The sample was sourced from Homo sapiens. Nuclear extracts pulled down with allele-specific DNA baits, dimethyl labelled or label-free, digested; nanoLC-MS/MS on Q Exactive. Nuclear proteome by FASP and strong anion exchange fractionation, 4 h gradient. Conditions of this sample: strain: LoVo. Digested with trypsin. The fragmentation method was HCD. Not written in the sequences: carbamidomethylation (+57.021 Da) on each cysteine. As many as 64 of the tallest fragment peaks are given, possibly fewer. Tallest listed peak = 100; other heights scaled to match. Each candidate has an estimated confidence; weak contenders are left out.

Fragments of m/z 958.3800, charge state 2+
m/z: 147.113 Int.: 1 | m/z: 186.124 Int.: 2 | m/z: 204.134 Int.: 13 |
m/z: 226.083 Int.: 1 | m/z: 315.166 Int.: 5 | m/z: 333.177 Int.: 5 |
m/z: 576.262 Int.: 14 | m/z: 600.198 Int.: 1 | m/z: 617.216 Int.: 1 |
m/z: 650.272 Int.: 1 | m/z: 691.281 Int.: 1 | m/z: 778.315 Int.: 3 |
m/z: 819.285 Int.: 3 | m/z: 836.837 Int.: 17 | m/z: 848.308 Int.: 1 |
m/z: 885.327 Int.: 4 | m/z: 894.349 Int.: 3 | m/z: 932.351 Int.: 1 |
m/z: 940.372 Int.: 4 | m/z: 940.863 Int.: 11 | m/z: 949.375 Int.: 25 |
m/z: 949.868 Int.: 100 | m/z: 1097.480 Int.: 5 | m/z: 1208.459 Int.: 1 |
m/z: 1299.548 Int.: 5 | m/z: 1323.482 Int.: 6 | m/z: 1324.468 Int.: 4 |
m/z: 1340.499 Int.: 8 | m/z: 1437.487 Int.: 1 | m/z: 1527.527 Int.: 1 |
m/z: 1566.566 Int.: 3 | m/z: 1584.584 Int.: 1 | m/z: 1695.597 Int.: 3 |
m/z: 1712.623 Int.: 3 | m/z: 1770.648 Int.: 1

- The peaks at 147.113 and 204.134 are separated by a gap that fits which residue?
  Difference 57.021, in line with glycine (G) (residue mass 57.021).

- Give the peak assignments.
  949.868,prec-NH3++
949.375,prec-H2O++
836.837,y15++
576.262,y5
204.134,y2
1340.499,b12
1323.482,b12-NH3
333.177,y3
315.166,y3-H2O
1299.548,y11
1097.480,y9
885.327,b16++
778.315,y7
1566.566,b14-NH3
1695.597,b15-NH3
894.349,y16++
1712.623,b15
186.124,y2-H2O
650.272,y11++
848.308,b15-NH3++
147.113,y1
617.216,b6
226.083,b2-H2O

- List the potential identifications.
  QN[Deamidated]GSNDSDRYSDNEEGK
Probability: 99%